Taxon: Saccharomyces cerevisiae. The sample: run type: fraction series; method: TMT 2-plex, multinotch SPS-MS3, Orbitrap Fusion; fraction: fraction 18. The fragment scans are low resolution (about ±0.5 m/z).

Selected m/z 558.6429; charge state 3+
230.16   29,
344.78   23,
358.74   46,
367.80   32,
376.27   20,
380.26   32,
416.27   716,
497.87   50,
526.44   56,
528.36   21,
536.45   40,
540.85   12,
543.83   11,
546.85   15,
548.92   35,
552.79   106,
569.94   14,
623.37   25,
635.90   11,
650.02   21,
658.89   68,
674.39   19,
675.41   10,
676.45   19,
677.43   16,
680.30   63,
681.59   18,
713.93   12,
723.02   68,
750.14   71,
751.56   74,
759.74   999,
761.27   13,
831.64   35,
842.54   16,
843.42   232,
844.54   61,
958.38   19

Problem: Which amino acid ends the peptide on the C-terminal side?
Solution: K (lysine).

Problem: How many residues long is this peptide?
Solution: The peptide is 8 residues long.

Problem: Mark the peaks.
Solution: y2 at 536.45; y3 at 623.37; y4 at 680.30; y5 at 843.42; b2 2+ at 358.74; b3 at 831.64; b3 2+ at 416.27; b4 2+ at 497.87; b5 2+ at 526.44; b7 2+ at 650.02; prec-H2O 3+ at 552.79; y5 M+1 at 844.54

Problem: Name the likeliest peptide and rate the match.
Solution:
* [TMT6plex]-K[TMT6plex]EDYGSC[Carbamidomethyl]K[TMT6plex] (confidence 0.99)

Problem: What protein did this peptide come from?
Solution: Arginine--tRNA ligase, cytoplasmic (YDR341C, Q05506), residues 131 to 138.

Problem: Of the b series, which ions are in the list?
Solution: b2, b3, b4, b5 and b7.

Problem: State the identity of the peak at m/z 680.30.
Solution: m/z 680.30 corresponds to y4, i.e. the last 4 residues (GSCK), charge 1+.